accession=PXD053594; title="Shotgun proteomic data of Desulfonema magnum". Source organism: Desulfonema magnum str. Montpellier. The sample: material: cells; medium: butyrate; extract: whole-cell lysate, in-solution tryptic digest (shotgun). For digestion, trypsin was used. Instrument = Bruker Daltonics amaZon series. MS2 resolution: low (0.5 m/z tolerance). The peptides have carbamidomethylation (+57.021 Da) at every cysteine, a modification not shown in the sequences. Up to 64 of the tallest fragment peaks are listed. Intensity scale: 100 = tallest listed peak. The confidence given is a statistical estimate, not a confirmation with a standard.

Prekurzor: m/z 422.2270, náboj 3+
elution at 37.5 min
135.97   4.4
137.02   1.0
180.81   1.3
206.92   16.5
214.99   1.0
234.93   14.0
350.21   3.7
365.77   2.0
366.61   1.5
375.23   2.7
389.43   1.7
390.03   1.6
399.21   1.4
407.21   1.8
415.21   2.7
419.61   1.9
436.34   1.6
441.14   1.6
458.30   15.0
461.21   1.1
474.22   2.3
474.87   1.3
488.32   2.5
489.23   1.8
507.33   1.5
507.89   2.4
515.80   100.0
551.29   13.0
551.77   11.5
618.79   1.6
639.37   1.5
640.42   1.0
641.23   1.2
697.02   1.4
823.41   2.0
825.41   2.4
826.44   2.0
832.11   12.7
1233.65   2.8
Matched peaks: 375.23: y3, 488.32: y4, 458.30: y8++, 515.80: y9++, 350.21: b3, 407.21: b4
Likeliest peptide: YADGKLEINNK (confidence 0.99)
Modified residues: none; Mass error: +10.5 ppm; Share of listed intensity explained: 52%; Bonds covered: 5 of 10; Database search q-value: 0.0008; Protein's organism: Desulfonema magnum; Residues whose order the peaks leave open: Y1-A2, K5-E7, N9-K11